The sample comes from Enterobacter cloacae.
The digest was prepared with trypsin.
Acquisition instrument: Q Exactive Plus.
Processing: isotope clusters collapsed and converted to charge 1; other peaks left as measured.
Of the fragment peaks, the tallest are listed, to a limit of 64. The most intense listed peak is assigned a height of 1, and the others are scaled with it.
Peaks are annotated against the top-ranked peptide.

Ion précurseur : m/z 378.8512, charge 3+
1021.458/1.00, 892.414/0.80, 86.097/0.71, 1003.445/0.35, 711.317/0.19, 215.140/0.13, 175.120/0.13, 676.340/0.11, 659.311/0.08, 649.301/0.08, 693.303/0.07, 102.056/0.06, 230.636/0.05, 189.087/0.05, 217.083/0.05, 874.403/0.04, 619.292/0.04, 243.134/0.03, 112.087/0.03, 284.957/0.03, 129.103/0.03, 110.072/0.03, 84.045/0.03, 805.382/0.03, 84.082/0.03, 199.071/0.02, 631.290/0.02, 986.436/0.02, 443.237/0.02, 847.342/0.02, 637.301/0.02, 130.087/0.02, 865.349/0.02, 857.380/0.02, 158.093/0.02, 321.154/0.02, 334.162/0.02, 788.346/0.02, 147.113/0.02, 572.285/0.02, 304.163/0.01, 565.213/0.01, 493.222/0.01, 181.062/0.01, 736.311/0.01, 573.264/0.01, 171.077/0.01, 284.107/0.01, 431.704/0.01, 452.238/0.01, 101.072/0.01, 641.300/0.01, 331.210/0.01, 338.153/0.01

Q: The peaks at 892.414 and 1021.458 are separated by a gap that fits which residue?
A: The separation is 129.044, consistent with glutamate (E) at residue mass 129.043.

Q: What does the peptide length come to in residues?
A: It has 9 residues.

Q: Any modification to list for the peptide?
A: No, none.

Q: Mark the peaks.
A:
175.120 → y1 +R
304.163 → y2 +E
230.636 → y3++ +R
676.340 → y5 +SE
805.382 → y6 +E
892.414 → y7 +S
1021.458 → y8 +E
243.134 → b2 +IE
158.093 → y1-NH3
443.237 → y3-NH3
572.285 → y4-NH3
659.311 → y5-NH3
874.403 → y7-H2O
1003.445 → y8-H2O
215.140 → a2
189.087 → internal-ES-CO
199.071 → internal-ES-H2O
217.083 → internal-ES
84.045 → immonium E-H2O
86.097 → immonium L/I
102.056 → immonium E
112.087 → immonium R-NH3

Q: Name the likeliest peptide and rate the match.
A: IESESERER
Confidence: 99%

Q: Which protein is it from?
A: Ribonuclease G (rnG, A0A6S5JRH5), residues 145 to 153 (not unique: other genes encoding it, 2).

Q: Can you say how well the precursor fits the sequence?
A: Since the calculated m/z is 378.8510, the error works out to +0.4 ppm.

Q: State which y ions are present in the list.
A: y1, y2, y3, y5, y6, y7 and y8.

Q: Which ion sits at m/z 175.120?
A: The ion at m/z 175.120 is y1, corresponding to the last residue (R), charge 1+.